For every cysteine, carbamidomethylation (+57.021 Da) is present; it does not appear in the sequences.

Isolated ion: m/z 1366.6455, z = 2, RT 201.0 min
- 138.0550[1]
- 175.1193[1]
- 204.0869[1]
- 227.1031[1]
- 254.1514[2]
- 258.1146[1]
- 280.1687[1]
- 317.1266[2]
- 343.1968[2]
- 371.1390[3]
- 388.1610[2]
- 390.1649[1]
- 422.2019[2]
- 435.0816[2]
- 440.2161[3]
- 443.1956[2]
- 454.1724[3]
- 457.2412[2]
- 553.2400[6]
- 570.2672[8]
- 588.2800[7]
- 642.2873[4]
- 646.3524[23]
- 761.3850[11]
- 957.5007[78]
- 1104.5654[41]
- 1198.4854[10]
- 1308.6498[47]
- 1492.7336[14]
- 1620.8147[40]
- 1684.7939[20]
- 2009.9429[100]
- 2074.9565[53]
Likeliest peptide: ATVANMAPEYGATM(ox)GFFPVDEQTLR
ID confidence: probable, 90%
Mods: oxidation on M14
Molecular formula: C120H182N30O39S2
Monoisotopic mass: 2731.2622 Da
Backbone bonds with an ion: 10 of 24
Protein: aconitate hydratase (BN1205_067770, B9Q836)
Position in protein: 453-477
Organism: Toxoplasma gondii
Observed mass: 2731.276 Da
Peaks accounted for:
- 138.0550[1] (unassigned)
- 175.1193[1] (y1)
- 204.0869[1] (unassigned)
- 227.1031[1] (internal PE)
- 254.1514[2] (b3-18)
- 258.1146[1] (unassigned)
- 280.1687[1] (unassigned)
- 317.1266[2] (internal ANM)
- 343.1968[2] (b4)
- 371.1390[3] (unassigned)
- 388.1610[2] (unassigned)
- 390.1649[1] (internal PEY)
- 422.2019[2] (unassigned)
- 435.0816[2] (unassigned)
- 440.2161[3] (b5-17)
- 443.1956[2] (unassigned)
- 454.1724[3] (unassigned)
- 457.2412[2] (b5)
- 553.2400[6] (unassigned)
- 570.2672[8] (b6-18)
- 588.2800[7] (b6)
- 642.2873[4] (b7-17)
- 646.3524[23] (y5)
- 761.3850[11] (y6)
- 957.5007[78] (y8)
- 1104.5654[41] (y9)
- 1198.4854[10] (unassigned)
- 1308.6498[47] (y11)
- 1492.7336[14] (y13-64)
- 1620.8147[40] (unassigned)
- 1684.7939[20] (y15)
- 2009.9429[100] (unassigned)
- 2074.9565[53] (unassigned)

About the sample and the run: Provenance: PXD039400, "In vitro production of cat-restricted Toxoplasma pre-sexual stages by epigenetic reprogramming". The study's record names Homo sapiens and Toxoplasma gondii RH. Recorded for this sample: strain: RH AP2XII-1 mAID / AP2XI-2 mAID; material: infected human foreskin fibroblast cells; genotype: AP2XII-1 and AP2XI-2 conditional double knockdown (auxin-inducible degron); treatment: indole-3-acetic acid (AP2 depletion); time: 48 h; medium: DMEM with 10% fetal bovine serum. Peptides were generated by digestion with trypsin. Acquisition was done on Q Exactive HF.